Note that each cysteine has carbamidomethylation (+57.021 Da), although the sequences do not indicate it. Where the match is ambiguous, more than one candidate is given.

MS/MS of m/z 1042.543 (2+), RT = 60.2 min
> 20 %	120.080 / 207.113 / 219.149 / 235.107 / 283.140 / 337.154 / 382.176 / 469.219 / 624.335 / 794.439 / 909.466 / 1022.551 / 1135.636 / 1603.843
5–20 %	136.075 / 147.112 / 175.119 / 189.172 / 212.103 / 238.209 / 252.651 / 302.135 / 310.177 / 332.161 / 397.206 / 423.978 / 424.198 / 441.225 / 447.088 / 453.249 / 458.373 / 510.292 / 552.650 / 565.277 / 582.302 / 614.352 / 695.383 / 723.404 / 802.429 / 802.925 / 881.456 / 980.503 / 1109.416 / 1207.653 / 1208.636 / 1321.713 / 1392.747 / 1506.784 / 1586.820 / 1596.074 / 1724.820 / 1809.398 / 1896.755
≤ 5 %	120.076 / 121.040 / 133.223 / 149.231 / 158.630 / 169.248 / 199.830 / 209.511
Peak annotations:
- imm F, 120.080
- imm Y, 136.075
- y1, 147.112
- a2, 207.113
- PN internal, 212.103
- b2, 235.107
- PNA internal, 283.140
- y2, 310.177
- b3, 382.176
- y3, 397.206
- PNAW internal, 469.219
- y4, 510.292
- PNAWI internal, 582.302
- y5, 624.335
- PNAWII internal, 695.383
- y6, 723.404
- y7, 794.439
- y14^2, 802.429
- y14^2 M+1, 802.925
- y8, 909.466
- y9, 1022.551
- y10, 1135.636
- y11, 1321.713
- y12, 1392.747
- y13, 1506.784
- y14-17, 1586.820
- y14, 1603.843
Best candidate: AYFVPNAWIIDAVNLSYK (99%)
PTMs: none
Molecular formula: C101H146N22O26
Theoretical neutral mass: 2083.0779 Da
Share of listed intensity explained: 75%
Backbone bonds with an ion: 16 of 17
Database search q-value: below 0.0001
Neutral mass: 2083.071 Da
Residues whose order the peaks leave open: A1-Y2

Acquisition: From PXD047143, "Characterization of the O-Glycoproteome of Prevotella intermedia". The sample material stems from Prevotella intermedia ATCC 25611 = DSM 20706. Proteolysis: trypsin. Measurements were performed with Orbitrap Fusion Lumos as the instrument.